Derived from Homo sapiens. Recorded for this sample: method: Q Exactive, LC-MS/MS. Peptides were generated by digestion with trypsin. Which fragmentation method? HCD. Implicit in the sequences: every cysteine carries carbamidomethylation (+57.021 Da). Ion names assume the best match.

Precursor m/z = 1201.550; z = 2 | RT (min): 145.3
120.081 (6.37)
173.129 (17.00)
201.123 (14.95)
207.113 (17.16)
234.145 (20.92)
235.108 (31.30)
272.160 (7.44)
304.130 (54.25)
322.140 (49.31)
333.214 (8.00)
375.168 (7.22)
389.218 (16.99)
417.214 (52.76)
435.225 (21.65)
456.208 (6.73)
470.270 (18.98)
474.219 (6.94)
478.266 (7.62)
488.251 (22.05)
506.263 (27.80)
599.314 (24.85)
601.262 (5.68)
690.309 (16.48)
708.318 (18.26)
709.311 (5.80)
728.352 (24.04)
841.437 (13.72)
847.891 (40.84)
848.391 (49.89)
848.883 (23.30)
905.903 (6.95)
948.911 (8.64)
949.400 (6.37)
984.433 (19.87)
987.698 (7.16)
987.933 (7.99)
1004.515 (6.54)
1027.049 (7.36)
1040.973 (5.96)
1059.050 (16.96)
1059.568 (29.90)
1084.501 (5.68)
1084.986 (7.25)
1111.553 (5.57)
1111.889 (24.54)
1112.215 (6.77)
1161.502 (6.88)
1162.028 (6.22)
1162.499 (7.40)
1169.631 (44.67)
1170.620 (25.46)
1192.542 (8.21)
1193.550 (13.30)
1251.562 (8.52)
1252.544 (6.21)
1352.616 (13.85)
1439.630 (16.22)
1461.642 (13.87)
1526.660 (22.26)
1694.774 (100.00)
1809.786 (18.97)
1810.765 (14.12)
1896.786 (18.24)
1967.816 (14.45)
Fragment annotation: y2 +SK = 234.15, y3 +V = 333.21, y4 +H = 470.27, y5 +E = 599.31, y6 +E = 728.35, y7 +L = 841.44, y8 +Y = 1004.52, y10 +SC = 1251.56, y11 +T = 1352.62, y12 +S = 1439.63, y13 +S = 1526.66, y15 +PA = 1694.77, y15^2 = 847.89, y16 +D = 1809.79, y17^2 +S = 948.91, y18^2 +A = 984.43, y19^2 +I = 1040.97, y20^2 +S = 1084.50, b2 +SF = 235.11, b3 +S = 322.14, b4 +I = 435.23, b5 +A = 506.26, b7 +SD = 708.32, b20^2 = 1084.99, b3-18 = 304.13, b4-18 = 417.21, b5-18 = 488.25, b7-18 = 690.31, a2 = 207.11, a5 = 478.27, prec-18^2 = 1192.54, int(SI-28) = 173.13, int(SI) = 201.12, int(SIA) = 272.16, imm F = 120.08, y15^2+i = 848.39
Putative peptide: SFSIASDPASSTSCYLEEHVSK
Estimated probability: 99%
Modified residues: only the fixed ones
Molecular formula: C102H156N26O39S
Source protein: Cytochrome P450 1A1 (CYP1A1, P04798)
Measured neutral mass: 2401.085 Da
Residues whose order the peaks leave open: S1-F2, P8-A9, S13-C14, S21-K22